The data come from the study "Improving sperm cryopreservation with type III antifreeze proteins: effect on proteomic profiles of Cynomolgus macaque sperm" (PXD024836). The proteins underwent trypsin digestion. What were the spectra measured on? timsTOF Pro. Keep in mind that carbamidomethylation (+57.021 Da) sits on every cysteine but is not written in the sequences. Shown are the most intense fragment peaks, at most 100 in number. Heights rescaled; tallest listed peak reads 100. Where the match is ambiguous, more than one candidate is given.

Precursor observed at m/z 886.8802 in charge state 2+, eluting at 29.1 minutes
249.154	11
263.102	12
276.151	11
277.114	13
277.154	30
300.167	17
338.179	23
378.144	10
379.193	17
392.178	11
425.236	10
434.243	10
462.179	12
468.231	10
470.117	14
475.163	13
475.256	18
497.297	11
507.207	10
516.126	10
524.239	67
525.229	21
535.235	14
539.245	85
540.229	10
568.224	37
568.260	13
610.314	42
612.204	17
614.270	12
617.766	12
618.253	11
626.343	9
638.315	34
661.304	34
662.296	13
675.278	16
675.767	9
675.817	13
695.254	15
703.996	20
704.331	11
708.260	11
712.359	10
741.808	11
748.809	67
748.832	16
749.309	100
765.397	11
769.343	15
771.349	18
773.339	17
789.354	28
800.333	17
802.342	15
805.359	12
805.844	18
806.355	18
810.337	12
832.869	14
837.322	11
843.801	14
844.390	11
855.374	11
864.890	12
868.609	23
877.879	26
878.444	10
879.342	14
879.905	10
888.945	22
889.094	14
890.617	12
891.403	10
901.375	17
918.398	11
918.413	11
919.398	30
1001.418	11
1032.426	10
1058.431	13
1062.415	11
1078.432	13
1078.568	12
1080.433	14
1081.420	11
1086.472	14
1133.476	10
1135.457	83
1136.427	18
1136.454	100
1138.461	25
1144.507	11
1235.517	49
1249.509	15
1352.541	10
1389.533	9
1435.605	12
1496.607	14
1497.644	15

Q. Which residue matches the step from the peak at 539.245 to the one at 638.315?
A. Difference 99.070, in line with valine (V) (residue mass 99.068).

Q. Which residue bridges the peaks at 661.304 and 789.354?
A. The gap amounts to 128.050; the matching residue is glutamine (Q) at residue mass 128.059.

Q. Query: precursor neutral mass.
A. Using (m/z − 1.00728) × 2, the mass is 1771.746 Da.

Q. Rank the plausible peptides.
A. YIFDVGCEQHGEYR
Confidence in the match: 99%

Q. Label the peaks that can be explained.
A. {"749.31": "y12^2 13C", "1136.45": "y9 13C", "539.25": "b4", "1135.46": "y9", "748.81": "y12^2", "524.24": "y4", "568.22": "y9^2", "638.32": "b5", "661.30": "y5", "277.15": "b2", "789.35": "y6", "877.88": "prec-H2O^2", "338.18": "y2", "771.35": "y6-H2O", "475.26": "internal-IFDV", "901.38": "y7-NH3", "675.28": "y11^2", "1249.51": "b10", "1496.61": "y12", "1078.43": "y8", "805.36": "y13^2", "617.77": "y10^2", "1435.61": "b12", "918.41": "y7", "855.37": "b7"}

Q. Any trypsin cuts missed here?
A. No site was missed.